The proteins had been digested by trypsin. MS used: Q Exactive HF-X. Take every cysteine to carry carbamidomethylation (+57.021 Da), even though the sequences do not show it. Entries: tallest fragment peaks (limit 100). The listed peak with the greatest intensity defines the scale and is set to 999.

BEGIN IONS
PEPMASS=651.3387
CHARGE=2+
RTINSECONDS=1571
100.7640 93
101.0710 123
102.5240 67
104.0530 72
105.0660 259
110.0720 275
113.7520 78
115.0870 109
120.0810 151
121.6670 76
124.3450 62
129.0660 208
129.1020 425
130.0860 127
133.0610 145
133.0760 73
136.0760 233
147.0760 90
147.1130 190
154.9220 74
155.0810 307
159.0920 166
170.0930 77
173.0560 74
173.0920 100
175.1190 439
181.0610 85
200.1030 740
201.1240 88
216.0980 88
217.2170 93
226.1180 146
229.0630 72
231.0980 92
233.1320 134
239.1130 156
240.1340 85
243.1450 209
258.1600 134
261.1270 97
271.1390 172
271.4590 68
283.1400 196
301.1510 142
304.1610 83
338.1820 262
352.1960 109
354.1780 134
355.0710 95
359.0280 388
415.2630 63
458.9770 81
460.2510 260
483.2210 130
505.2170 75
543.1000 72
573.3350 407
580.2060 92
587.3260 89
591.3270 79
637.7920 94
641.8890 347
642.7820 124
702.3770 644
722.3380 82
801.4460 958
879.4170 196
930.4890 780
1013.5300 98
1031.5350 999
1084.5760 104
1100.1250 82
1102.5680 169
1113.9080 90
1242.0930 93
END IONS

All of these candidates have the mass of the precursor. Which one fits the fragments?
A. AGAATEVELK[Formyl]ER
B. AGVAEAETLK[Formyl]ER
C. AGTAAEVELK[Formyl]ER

A fits best. Per candidate, the matched b and y ions number 12 for A, 5 for B and 9 for C.

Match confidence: fairly confident, 90%
Fragment assignments: 101.0710 is a(2) | 129.0660 is b(2) | 155.0810 is int(AT-H2O) | 173.0920 is int(AT) | 175.1190 is y(1) | 200.1030 is b(3) | 231.0980 is int(TE) | 243.1450 is a(4) | 271.1390 is b(4) | 301.1510 is int(GAAT) | 304.1610 is y(2) | 354.1780 is b(5)-H2O | 460.2510 is y(3) | 483.2210 is b(6)-H2O | 573.3350 is y(4) | 702.3770 is y(5) | 801.4460 is y(6) | 930.4890 is y(7) | 1013.5300 is y(8)-H2O | 1031.5350 is y(8) | 1102.5680 is y(9)